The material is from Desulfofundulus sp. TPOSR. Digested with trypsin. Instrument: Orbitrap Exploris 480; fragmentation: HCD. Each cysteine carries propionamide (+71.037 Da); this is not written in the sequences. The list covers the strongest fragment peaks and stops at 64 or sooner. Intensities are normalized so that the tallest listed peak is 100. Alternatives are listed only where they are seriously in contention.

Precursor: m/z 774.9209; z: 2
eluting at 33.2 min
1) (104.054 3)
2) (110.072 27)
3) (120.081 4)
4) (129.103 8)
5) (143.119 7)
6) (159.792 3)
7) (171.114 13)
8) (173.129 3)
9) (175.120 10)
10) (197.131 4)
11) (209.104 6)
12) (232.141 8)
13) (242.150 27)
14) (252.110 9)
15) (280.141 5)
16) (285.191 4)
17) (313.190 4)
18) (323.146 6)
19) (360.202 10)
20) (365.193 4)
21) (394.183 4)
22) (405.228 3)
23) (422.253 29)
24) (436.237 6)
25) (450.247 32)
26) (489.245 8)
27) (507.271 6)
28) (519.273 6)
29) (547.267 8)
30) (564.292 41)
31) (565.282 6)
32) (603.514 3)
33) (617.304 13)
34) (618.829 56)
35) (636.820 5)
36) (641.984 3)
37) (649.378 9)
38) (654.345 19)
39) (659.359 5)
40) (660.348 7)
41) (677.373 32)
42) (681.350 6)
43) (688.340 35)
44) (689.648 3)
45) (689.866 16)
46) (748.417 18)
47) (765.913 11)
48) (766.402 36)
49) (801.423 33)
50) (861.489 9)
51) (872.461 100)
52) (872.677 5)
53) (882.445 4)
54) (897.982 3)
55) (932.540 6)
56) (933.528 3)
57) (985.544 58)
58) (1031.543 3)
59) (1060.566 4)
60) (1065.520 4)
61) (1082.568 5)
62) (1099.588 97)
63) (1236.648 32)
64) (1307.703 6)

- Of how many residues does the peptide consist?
  Residues: 15.

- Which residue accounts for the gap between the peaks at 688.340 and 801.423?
  For a gap of 113.083, the match is leucine or isoleucine (L/I), with residue mass 113.084.

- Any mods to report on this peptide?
  Modifications to report: none.

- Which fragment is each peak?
  - 175.120: y1
- 232.141: y2
- 360.202: y3
- 489.245: y4
- 617.304: y5
- 688.340: y6
- 801.423: y7
- 872.461: y8
- 985.544: y9
- 1099.588: y10
- 1236.648: y11
- 618.829: y11^2+
- 1307.703: y12
- 654.345: y12^2+
- 689.866: y13^2+
- 171.114: b2
- 242.150: b3
- 313.190: b4
- 450.247: b5
- 564.292: b6
- 677.373: b7
- 748.417: b8
- 861.489: b9
- 932.540: b10
- 659.359: b13^2+
- 1082.568: y10-NH3
- 681.350: y13-NH3^2+
- 547.267: b6-NH3
- 660.348: b7-NH3
- 422.253: b9-H2O^2+
- 143.119: a2
- 285.191: a4
- 649.378: a7
- 765.913: precursor-H2O^2+
- 766.402: precursor-NH3^2+
- 209.104: int(AH)
- 252.110: int(HN)
- 280.141: int(AAH)
- 323.146: int(AHN)
- 365.193: int(HNI)
- 394.183: int(AAHN)
- 110.072: immonium H

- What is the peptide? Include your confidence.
  GLAAHNIALAQEQGR
ID confidence: 99%
Not ruled out: n/a